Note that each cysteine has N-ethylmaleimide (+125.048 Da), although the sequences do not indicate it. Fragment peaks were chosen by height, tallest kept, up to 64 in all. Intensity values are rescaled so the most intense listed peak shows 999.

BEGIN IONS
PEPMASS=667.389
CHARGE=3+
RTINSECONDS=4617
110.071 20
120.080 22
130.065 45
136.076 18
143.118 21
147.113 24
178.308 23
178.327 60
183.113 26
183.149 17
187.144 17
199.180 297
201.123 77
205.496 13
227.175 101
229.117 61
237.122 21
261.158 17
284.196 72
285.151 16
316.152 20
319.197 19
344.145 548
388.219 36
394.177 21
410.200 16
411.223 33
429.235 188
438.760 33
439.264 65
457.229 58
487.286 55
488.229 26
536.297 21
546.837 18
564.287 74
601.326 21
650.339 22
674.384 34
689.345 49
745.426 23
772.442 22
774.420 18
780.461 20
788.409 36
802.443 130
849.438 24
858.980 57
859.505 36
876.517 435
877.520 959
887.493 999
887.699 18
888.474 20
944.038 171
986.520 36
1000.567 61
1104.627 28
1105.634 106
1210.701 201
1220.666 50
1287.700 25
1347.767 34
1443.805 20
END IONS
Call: LLGLNAAHPLIVVSDVGPSK (99%)
Bonds covered: 13 of 19
Cleavage: one end was not made by the enzyme
Residues whose order the peaks leave open: P9-L10, I11-V12, S14-D15, G17-S19
Marked peaks:
y1: 147.11
y4: 388.22
y5: 487.29
y7: 689.35
y8: 788.41
y10: 1000.57
y12: 1210.70
y13: 1347.77
y13 2+: 674.38
y15 2+: 745.43
y16 2+: 802.44
y17 2+: 858.98
y19 2+: 944.04
b2: 227.18
b3: 284.20
b8-H2O: 772.44
a2: 199.18
imm. H: 110.07

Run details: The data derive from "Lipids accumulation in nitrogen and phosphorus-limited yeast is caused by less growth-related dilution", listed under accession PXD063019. The study's record names Yarrowia lipolytica and Rhodotorula toruloides. Conditions of this sample: strain: IFO0880; material: cells; method: label-free data-dependent acquisition, Orbitrap Fusion Lumos. The digesting enzyme was trypsin. Which fragmentation method? HCD.